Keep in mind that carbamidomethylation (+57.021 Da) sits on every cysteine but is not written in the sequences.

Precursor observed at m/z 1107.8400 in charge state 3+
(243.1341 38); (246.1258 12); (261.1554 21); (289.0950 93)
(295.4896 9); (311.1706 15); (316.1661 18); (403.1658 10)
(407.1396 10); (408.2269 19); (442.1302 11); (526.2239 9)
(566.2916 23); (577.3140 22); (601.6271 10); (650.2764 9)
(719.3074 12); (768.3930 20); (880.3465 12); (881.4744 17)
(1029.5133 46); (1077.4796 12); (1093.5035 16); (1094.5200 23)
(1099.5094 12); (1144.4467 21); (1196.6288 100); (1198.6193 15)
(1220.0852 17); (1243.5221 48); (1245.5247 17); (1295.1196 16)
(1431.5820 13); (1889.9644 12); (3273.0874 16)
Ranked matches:
1) AGCLEYSTPQGQDCGHTYVPAFITTSAFNK at M+1 [good]
Molecular formula: C145H214N38O48S2; Theoretical neutral mass: 3319.4914 Da; Intensity explained: 50%; Bond coverage: 8 of 29; Protein: Somatomedin-B and thrombospondin type-1 domain-containing protein (SBSPON, Q8IVN8); Residues: 119-148; Protein's organism: Homo sapiens; Order not fixed by the main ion series: A1-C3, L4-T8, P9-V19, P20-F22, S26-A27, N29-K30
Fragment assignments: internal-LE at 243.1341, y(2) at 261.1554, b(3) at 289.0950, internal-PAF at 316.1661, internal-CLE at 403.1658, y(3) at 408.2269, internal-PQGQD at 526.2239, y(5) at 566.2916, y(7) at 768.3930, y(8) at 881.4744, y(11) at 1196.6288, y(22)^2 at 1220.0852

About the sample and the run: Material from Homo sapiens was analysed. Sample details: material: lung tissue; clinical group: lung squamous cell carcinoma tumor; method: label-free LC-MS/MS, Q Exactive, basic reversed-phase fractionation; fraction: bRPLC fraction 07. Cleaved with trypsin. Fragmentation was carried out by HCD.